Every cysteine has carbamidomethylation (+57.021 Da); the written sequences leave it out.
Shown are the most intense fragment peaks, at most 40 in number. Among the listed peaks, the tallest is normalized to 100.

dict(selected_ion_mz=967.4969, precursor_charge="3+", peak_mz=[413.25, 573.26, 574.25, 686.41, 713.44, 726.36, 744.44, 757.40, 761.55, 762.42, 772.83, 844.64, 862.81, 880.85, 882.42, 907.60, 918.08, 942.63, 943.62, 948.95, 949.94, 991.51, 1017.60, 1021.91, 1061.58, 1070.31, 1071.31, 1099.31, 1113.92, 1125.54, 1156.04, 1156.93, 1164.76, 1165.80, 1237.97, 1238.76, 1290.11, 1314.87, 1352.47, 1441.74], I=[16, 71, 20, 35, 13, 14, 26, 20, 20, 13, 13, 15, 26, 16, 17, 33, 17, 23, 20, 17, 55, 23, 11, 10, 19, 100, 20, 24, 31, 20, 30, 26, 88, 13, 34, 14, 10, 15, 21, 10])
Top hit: VVEVFTSPSAPSRPVNELFSAIPEDGR
Certainty: 90%
Modified residues: none
Molecular formula: C129H202N34O42
Calculated mass: 2899.4716 Da
Mass error: -0.9 ppm
Matched intensity: 50%
Cleavages seen: 10 of 26
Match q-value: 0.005
Protein match: Uncharacterized protein (D5086_002217, A0ACC4D150)
Measured neutral mass: 2899.469 Da
Stretches of unproven order: V1-V4, F5-T6, S9-A10, P11-R13, P14-L18, F19-S20, P23-R27
Fragment ions:
573.26  y5+
686.41  y6+ +I
757.40  y7+ +A
991.51  y9+ +FS
772.83  y14++
942.63  y17++ +PSR
1021.91  y19++ +SA
1070.31  y20++ +P
1113.92  y21++ +S
1237.97  y23++ +FT
1017.60  b10+
1164.76  b22++
744.44  b7-H2O+
1099.31  b21-H2O++

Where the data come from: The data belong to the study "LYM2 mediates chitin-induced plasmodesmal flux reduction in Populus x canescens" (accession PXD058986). Organism(s): Populus tremula x Populus alba. Sample details: strain: INRA 717-1B4; material: leaf; extract: chitin bead affinity pull-down, SDS-PAGE gel slice in-gel tryptic digest. Digestion enzyme: trypsin. The spectra were recorded on LTQ Orbitrap Velos. Fragment masses are of low resolution, good to about 0.5 m/z.